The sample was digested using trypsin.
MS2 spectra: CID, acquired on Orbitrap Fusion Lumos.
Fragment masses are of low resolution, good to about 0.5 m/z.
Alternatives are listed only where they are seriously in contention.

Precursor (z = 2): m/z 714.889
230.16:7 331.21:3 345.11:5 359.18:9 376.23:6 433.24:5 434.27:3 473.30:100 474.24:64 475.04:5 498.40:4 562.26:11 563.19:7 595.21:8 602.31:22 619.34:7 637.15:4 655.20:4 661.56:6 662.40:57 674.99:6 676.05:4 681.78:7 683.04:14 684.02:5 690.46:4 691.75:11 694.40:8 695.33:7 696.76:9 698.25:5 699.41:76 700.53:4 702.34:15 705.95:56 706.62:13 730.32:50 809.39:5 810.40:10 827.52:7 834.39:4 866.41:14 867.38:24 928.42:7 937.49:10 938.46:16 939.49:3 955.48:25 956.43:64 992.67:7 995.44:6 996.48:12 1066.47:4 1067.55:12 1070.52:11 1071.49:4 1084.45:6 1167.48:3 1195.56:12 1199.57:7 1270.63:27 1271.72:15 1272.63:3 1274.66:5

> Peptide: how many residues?
8 residues.

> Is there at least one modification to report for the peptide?
Reportable modification: yes; a TMT 6/10/11-plex tag on the N-terminus and a TMT 6/10/11-plex tag on K8.

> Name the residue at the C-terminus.
It is lysine (K).

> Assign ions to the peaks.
[(331.21, "a1"), (359.18, "b1"), (376.23, "y1"), (473.30, "y2"), (602.31, "b3 or y3"), (699.41, "y4"), (700.53, "y4 isotope"), (702.34, "a4"), (705.95, "precursor-H2O++"), (706.62, "precursor-NH3++"), (730.32, "b4"), (810.40, "b5-NH3 or y5-NH3"), (928.42, "a6"), (937.49, "y6-H2O"), (938.46, "b6-H2O or y6-NH3"), (955.48, "y6"), (956.43, "b6"), (1070.52, "y7"), (1071.49, "y7 isotope")]

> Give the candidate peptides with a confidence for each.
(+229.16)-EDQQPEPK(+229.16) [almost certain]

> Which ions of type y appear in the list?
y1, y2, y4, y6 and y7.